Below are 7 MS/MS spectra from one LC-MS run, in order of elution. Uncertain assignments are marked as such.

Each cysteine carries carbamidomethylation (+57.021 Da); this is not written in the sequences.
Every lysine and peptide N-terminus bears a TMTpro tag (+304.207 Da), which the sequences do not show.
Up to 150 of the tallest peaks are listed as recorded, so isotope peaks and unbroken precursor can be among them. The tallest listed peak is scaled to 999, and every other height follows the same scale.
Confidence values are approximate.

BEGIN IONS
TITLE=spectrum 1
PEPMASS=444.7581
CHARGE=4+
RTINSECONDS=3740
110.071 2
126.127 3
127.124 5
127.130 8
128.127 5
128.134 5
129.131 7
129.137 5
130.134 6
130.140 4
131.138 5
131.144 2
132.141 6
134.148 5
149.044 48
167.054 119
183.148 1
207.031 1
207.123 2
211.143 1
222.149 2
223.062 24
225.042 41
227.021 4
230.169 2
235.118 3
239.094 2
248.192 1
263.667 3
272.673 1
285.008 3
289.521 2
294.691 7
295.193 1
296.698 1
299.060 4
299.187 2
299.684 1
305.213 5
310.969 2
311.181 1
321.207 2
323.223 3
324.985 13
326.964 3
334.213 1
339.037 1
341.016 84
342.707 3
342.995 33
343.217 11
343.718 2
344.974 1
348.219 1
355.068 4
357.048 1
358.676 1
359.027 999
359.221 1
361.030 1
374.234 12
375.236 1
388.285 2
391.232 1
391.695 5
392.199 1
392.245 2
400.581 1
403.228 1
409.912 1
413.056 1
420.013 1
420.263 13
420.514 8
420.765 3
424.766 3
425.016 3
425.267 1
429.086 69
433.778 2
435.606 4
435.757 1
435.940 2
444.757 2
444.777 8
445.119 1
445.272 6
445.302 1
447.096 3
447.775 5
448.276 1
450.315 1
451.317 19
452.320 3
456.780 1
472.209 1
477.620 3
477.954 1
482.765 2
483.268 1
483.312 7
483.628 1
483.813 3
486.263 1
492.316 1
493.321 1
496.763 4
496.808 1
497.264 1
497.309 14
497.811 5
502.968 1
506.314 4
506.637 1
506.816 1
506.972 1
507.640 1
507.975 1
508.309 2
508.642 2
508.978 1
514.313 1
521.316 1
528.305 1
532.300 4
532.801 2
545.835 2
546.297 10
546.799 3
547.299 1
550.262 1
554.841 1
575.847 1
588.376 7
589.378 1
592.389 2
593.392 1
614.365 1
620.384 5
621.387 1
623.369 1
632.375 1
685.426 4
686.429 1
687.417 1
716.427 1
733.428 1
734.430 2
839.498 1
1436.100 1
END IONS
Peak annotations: no assignments
Best hit: no peptide assigned

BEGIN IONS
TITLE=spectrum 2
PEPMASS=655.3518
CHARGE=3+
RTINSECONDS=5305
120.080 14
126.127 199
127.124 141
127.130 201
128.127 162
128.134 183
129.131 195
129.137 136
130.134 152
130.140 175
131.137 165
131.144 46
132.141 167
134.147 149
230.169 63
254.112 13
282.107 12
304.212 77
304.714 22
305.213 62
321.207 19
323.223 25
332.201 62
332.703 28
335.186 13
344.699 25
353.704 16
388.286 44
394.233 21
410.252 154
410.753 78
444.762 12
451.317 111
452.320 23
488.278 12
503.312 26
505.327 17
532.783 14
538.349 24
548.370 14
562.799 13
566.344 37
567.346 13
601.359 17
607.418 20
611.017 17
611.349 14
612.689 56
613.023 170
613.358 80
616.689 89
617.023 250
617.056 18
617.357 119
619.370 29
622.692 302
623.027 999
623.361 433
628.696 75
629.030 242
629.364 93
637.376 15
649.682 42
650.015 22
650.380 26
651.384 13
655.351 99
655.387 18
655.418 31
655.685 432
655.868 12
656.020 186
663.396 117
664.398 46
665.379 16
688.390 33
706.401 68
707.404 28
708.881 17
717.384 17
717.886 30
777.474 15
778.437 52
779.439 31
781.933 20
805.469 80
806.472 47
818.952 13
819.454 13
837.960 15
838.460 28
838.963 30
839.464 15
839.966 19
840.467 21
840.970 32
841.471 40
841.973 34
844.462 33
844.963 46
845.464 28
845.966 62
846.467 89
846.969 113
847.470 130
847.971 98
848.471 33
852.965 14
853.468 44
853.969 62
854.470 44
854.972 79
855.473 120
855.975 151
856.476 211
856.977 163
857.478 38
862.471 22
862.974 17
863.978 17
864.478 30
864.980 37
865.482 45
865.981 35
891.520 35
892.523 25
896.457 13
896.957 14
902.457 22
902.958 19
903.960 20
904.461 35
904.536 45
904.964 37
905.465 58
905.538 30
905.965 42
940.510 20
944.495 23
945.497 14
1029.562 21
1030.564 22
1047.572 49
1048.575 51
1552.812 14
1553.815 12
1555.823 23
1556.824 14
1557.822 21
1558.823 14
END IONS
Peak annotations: [(451.317, "y1"), (607.418, "y2"), (304.212, "y2^2+"), (410.252, "y4^2+"), (503.312, "b2"), (650.380, "b3"), (778.437, "b4"), (891.520, "b5"), (444.762, "y5-H3PO4^2+"), (488.278, "y6-H3PO4^2+"), (1047.572, "b7-H3PO4"), (622.692, "precursor-H3PO4^3+"), (649.682, "precursor-NH3^3+"), (655.351, "precursor^3+"), (120.080, "immonium F"), (305.213, "whole tag"), (126.127, "reporter"), (127.124, "reporter"), (127.130, "reporter"), (128.127, "reporter"), (128.134, "reporter"), (129.131, "reporter"), (129.137, "reporter"), (130.134, "reporter"), (130.140, "reporter"), (131.137, "reporter"), (131.144, "reporter"), (132.141, "reporter"), (134.147, "reporter"), (304.714, "y2^2+ 13C"), (410.753, "y4^2+ 13C"), (452.320, "y1 13C"), (650.015, "precursor-NH3^3+ 13C"), (651.384, "b3 13C"), (779.439, "b4 13C"), (892.523, "b5 13C"), (1048.575, "b7-H3PO4 13C")]
Best hit: PTFQLSS(+79.97)PDRK, probable
Cleavages seen: 7 of 10

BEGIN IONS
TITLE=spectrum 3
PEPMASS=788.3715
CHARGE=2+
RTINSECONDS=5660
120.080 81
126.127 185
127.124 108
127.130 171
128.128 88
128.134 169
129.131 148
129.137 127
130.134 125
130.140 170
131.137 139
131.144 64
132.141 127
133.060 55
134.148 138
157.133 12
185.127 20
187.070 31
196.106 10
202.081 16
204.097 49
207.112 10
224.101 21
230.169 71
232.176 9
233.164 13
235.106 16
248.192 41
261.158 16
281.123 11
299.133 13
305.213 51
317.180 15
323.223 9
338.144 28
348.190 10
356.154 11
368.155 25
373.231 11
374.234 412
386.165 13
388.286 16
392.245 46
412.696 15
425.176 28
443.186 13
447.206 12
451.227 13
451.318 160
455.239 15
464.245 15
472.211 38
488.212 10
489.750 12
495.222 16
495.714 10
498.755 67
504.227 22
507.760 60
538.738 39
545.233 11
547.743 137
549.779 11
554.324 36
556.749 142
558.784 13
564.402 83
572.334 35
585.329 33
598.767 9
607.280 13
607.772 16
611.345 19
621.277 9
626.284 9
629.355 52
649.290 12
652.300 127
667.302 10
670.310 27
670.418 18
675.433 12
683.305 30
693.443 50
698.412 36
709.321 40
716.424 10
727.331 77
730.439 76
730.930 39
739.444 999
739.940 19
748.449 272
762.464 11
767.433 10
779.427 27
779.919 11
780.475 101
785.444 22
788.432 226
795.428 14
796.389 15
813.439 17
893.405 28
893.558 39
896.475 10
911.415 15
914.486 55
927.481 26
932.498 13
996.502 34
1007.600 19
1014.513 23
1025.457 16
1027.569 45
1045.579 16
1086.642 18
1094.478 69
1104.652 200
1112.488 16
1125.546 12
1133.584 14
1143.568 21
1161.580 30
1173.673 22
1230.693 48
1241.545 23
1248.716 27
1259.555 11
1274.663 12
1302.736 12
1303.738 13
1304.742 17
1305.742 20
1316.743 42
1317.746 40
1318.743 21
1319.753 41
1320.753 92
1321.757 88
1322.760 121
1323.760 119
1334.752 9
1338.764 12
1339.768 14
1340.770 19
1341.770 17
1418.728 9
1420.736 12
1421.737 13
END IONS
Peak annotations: [(204.097, "y2"), (317.180, "y3"), (464.245, "y4"), (472.211, "b1"), (670.310, "b3"), (727.331, "b4"), (911.415, "b6"), (1025.457, "b7"), (1112.488, "b8"), (1259.555, "b9"), (187.070, "y2-NH3"), (572.334, "b3-H3PO4"), (652.300, "b3-H2O"), (629.355, "b4-H3PO4"), (709.321, "b4-H2O"), (813.439, "b6-H3PO4"), (893.405, "b6-H2O"), (927.481, "b7-H3PO4"), (1014.513, "b8-H3PO4"), (1094.478, "b8-H2O"), (1161.580, "b9-H3PO4"), (1241.545, "b9-H2O"), (1274.663, "b10-H3PO4"), (120.080, "immonium F"), (305.213, "whole tag"), (126.127, "reporter"), (127.124, "reporter"), (127.130, "reporter"), (128.128, "reporter"), (128.134, "reporter"), (129.131, "reporter"), (129.137, "reporter"), (130.134, "reporter"), (130.140, "reporter"), (131.137, "reporter"), (131.144, "reporter"), (132.141, "reporter"), (134.148, "reporter")]
Best hit: S(+79.97)PTGPSNSFLAN, confident
Cleavages seen: 8 of 11

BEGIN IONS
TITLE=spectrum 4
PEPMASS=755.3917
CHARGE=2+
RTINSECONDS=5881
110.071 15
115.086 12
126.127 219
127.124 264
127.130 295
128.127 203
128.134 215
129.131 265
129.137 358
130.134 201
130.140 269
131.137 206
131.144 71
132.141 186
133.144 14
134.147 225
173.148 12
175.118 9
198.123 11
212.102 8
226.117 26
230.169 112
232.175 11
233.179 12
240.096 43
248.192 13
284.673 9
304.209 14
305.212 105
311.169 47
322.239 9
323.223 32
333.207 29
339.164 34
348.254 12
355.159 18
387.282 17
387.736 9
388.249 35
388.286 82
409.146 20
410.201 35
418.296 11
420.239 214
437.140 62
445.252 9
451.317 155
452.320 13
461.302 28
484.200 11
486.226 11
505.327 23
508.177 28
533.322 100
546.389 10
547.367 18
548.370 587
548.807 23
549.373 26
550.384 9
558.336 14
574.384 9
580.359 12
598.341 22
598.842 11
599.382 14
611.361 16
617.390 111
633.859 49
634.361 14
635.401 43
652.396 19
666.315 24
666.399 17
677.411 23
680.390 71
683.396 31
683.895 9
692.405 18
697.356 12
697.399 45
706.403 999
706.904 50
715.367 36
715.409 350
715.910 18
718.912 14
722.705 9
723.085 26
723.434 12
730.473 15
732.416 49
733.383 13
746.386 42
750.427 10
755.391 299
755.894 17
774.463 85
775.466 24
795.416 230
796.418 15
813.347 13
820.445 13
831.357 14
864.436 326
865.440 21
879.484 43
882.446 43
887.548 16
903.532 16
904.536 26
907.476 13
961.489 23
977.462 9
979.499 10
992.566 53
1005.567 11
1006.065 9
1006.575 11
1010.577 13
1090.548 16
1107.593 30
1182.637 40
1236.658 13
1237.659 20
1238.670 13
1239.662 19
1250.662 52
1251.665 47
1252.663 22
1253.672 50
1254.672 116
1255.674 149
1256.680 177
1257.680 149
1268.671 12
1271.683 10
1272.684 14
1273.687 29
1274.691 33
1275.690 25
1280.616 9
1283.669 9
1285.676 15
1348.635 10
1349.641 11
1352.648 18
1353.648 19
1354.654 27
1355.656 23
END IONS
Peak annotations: [(451.317, "y1"), (548.370, "y2"), (715.367, "y3"), (977.462, "y5"), (1090.548, "y6"), (420.239, "b1"), (533.322, "b2"), (680.390, "b3"), (795.416, "b4"), (617.390, "y3-H3PO4"), (697.356, "y3-H2O"), (732.416, "y4-H3PO4"), (879.484, "y5-H3PO4"), (992.566, "y6-H3PO4"), (864.436, "b5-H3PO4"), (961.489, "b6-H3PO4"), (505.327, "a2"), (652.396, "a3"), (706.403, "precursor-H3PO4^2+"), (746.386, "precursor-H2O^2+"), (755.391, "precursor^2+"), (305.212, "whole tag"), (126.127, "reporter"), (127.124, "reporter"), (127.130, "reporter"), (128.127, "reporter"), (128.134, "reporter"), (129.131, "reporter"), (129.137, "reporter"), (130.134, "reporter"), (130.140, "reporter"), (131.137, "reporter"), (131.144, "reporter"), (132.141, "reporter"), (133.144, "reporter"), (134.147, "reporter"), (452.320, "y1 13C"), (549.373, "y2 13C"), (706.904, "precursor-H3PO4^2+ 13C"), (755.894, "precursor^2+ 13C"), (796.418, "b4 13C"), (865.440, "b5-H3PO4 13C")]
Best hit: DIFDS(+79.97)PK, confident
Cleavages seen: 6 of 6

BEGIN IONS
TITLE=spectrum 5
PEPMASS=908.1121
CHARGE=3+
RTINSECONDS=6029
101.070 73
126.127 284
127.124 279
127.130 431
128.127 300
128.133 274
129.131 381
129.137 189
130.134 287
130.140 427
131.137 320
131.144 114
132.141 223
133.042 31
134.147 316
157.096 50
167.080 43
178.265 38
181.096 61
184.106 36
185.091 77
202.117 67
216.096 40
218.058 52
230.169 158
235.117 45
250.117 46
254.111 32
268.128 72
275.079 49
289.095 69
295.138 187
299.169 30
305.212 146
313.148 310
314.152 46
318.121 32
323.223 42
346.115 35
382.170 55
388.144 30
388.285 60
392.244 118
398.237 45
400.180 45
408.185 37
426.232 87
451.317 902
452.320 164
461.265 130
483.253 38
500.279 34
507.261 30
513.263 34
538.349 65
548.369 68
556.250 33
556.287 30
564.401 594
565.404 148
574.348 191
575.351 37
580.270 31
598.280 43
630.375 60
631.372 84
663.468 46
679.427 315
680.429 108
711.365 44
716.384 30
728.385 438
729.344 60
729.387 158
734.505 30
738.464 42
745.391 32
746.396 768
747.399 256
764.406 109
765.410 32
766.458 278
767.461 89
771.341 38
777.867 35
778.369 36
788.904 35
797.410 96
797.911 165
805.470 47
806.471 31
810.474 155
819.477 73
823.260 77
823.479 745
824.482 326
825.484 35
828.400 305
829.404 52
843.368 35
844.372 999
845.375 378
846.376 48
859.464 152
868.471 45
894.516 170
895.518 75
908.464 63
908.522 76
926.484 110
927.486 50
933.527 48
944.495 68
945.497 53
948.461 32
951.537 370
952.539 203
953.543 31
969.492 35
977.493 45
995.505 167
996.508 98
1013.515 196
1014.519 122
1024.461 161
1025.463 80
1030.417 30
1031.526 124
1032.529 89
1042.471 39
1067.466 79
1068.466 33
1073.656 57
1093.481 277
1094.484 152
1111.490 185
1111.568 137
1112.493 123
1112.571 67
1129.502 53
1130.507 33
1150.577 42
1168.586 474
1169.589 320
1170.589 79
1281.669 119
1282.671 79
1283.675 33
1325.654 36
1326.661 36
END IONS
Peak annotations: [(451.317, "y1"), (564.401, "y2"), (679.427, "y3"), (766.458, "y4"), (823.479, "y5"), (894.516, "y6"), (951.537, "y7"), (1111.568, "y8"), (556.287, "y8^2+"), (1168.586, "y9"), (1281.669, "y10"), (797.410, "y13^2+"), (392.244, "b1"), (729.344, "b4"), (844.372, "b5"), (1042.471, "b7"), (1129.502, "b8"), (805.470, "y5-H2O"), (933.527, "y7-H2O"), (1150.577, "y9-H2O"), (788.904, "y13-NH3^2+"), (461.265, "b2-H3PO4"), (574.348, "b3-H3PO4"), (631.372, "b4-H3PO4"), (746.396, "b5-H3PO4"), (944.495, "b7-H3PO4"), (1024.461, "b7-H2O"), (1031.526, "b8-H3PO4"), (1111.490, "b8-H2O"), (157.096, "internal SP-CO"), (167.080, "internal SP-H2O"), (185.091, "internal SP"), (216.096, "internal SQ"), (218.058, "internal GC"), (275.079, "internal GCG"), (289.095, "internal CGA"), (295.138, "internal PSQ-H2O"), (299.169, "internal QLG"), (313.148, "internal PSQ"), (346.115, "internal GCGA"), (400.180, "internal SPSQ"), (426.232, "internal PSQL"), (483.253, "internal PSQLG"), (598.280, "internal PTSPSQ"), (101.070, "immonium Q"), (133.042, "immonium C(cam)"), (305.212, "whole tag"), (126.127, "reporter"), (127.124, "reporter"), (127.130, "reporter"), (128.127, "reporter"), (128.133, "reporter"), (129.131, "reporter"), (129.137, "reporter"), (130.134, "reporter"), (130.140, "reporter"), (131.137, "reporter"), (131.144, "reporter"), (132.141, "reporter"), (134.147, "reporter"), (314.152, "internal PSQ 13C"), (452.320, "y1 13C"), (565.404, "y2 13C"), (575.351, "b3-H3PO4 13C"), (680.429, "y3 13C"), (747.399, "b5-H3PO4 13C"), (767.461, "y4 13C"), (797.911, "y13^2+ 13C"), (806.471, "y5-H2O 13C"), (824.482, "y5 13C"), (825.484, "y5 13C2"), (845.375, "b5 13C"), (846.376, "b5 13C2"), (895.518, "y6 13C"), (945.497, "b7-H3PO4 13C"), (952.539, "y7 13C"), (953.543, "y7 13C2"), (1025.463, "b7-H2O 13C"), (1032.529, "b8-H3PO4 13C"), (1112.493, "b8-H2O 13C"), (1112.571, "y8 13C"), (1130.507, "b8 13C"), (1169.589, "y9 13C"), (1170.589, "y9 13C2"), (1282.671, "y10 13C"), (1283.675, "y10 13C2")]
Best hit: SS(+79.97)LGDPTSPSQLGCGAGSDLK, confident
Cleavages seen: 15 of 20

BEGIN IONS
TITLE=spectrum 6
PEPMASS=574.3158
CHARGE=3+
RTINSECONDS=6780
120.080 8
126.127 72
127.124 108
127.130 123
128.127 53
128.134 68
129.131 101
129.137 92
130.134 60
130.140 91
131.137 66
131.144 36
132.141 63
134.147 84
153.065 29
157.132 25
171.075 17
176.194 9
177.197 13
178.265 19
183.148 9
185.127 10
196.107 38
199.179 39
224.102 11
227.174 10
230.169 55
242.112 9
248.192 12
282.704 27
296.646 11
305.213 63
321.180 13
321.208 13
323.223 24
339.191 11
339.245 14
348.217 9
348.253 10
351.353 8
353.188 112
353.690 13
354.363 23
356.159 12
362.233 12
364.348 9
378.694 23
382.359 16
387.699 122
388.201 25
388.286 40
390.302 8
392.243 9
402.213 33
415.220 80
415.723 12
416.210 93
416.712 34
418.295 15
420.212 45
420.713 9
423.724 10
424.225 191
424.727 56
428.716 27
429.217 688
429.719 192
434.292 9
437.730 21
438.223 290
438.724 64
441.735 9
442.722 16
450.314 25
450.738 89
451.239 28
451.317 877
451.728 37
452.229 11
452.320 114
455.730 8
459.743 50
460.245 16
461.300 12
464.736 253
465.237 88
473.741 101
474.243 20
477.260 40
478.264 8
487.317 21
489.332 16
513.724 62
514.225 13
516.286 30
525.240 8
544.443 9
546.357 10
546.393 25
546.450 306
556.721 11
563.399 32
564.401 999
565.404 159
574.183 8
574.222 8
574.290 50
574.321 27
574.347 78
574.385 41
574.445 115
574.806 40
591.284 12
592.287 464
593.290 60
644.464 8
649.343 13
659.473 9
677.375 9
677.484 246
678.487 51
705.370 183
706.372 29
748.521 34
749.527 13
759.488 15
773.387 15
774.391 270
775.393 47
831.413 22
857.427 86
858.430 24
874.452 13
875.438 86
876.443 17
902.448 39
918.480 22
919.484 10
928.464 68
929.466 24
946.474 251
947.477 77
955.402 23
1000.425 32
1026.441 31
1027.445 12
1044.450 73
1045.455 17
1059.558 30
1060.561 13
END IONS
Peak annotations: [(451.317, "y1"), (564.401, "y2"), (282.704, "y2^2+"), (677.484, "y3"), (339.245, "y3^2+"), (748.521, "y4"), (362.233, "b1"), (477.260, "b2"), (592.287, "b3"), (705.370, "b4"), (1044.450, "b7"), (434.292, "y1-NH3"), (546.393, "y2-H2O"), (659.473, "y3-H2O"), (774.391, "b5-H3PO4"), (875.438, "b6-H3PO4"), (955.402, "b6-H2O"), (946.474, "b7-H3PO4"), (1026.441, "b7-H2O"), (1059.558, "b8-H3PO4"), (677.375, "a4"), (157.132, "internal AI-CO"), (185.127, "internal AI"), (199.179, "internal IL-CO"), (227.174, "internal IL"), (305.213, "whole tag"), (126.127, "reporter"), (127.124, "reporter"), (127.130, "reporter"), (128.127, "reporter"), (128.134, "reporter"), (129.131, "reporter"), (129.137, "reporter"), (130.134, "reporter"), (130.140, "reporter"), (131.137, "reporter"), (131.144, "reporter"), (132.141, "reporter"), (134.147, "reporter"), (452.320, "y1 13C"), (478.264, "b2 13C"), (565.404, "y2 13C"), (593.290, "b3 13C"), (678.487, "y3 13C"), (706.372, "b4 13C"), (749.527, "y4 13C"), (775.393, "b5-H3PO4 13C"), (876.443, "b6-H3PO4 13C"), (947.477, "b7-H3PO4 13C"), (1027.445, "b7-H2O 13C"), (1045.455, "b7 13C"), (1060.561, "b8-H3PO4 13C")]
Best hit: GDDLS(+79.97)TAILK, confident
Cleavages seen: 8 of 9

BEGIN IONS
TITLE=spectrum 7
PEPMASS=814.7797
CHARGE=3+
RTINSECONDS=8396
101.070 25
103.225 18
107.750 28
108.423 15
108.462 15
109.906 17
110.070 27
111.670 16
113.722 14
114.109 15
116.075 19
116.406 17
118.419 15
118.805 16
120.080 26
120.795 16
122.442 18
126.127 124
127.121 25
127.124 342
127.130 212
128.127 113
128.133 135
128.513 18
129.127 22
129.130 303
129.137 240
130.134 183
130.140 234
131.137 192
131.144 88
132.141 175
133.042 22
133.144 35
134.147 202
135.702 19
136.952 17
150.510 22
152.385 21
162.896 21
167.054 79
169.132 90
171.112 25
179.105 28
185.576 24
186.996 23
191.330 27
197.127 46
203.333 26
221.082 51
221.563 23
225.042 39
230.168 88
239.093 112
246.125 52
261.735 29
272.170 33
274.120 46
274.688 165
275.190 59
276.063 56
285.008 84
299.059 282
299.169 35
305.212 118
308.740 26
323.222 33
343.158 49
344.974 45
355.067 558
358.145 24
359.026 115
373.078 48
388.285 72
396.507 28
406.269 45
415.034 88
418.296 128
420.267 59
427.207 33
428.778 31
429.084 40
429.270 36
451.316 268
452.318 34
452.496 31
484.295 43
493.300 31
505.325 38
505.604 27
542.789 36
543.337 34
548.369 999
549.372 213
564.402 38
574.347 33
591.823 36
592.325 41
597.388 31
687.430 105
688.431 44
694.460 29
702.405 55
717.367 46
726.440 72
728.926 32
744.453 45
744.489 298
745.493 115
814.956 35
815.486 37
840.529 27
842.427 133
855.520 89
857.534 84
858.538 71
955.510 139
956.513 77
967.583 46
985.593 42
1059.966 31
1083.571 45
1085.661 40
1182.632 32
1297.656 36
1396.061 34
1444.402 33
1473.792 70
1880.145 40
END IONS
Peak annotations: [(451.316, "y1"), (548.369, "y2"), (274.688, "y2^2+"), (744.489, "y4"), (418.296, "b1"), (505.325, "b2"), (842.427, "b5"), (955.510, "b6"), (1083.571, "b7"), (1182.632, "b8"), (1297.656, "b9"), (855.520, "y5-NH3"), (574.347, "b3-H3PO4"), (687.430, "b4-H3PO4"), (744.453, "b5-H3PO4"), (857.534, "b6-H3PO4"), (985.593, "b7-H3PO4"), (299.169, "internal GIQ"), (343.158, "internal QVD"), (101.070, "immonium Q"), (133.042, "immonium C(cam)"), (305.212, "whole tag"), (126.127, "reporter"), (127.121, "reporter"), (127.124, "reporter"), (127.130, "reporter"), (128.127, "reporter"), (128.133, "reporter"), (129.127, "reporter"), (129.130, "reporter"), (129.137, "reporter"), (130.134, "reporter"), (130.140, "reporter"), (131.137, "reporter"), (131.144, "reporter"), (132.141, "reporter"), (133.144, "reporter"), (134.147, "reporter"), (275.190, "y2^2+ 13C"), (452.318, "y1 13C"), (549.372, "y2 13C"), (688.431, "b4-H3PO4 13C"), (745.493, "y4 13C"), (858.538, "b6-H3PO4 13C"), (956.513, "b6 13C")]
Best hit: LSS(+79.97)IGIQVDCIQPVPK, probable
Cleavages seen: 10 of 15

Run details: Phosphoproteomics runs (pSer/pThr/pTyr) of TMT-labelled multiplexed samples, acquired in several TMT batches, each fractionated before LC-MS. Proteolysis was carried out with trypsin. The data were collected using HCD fragmentation.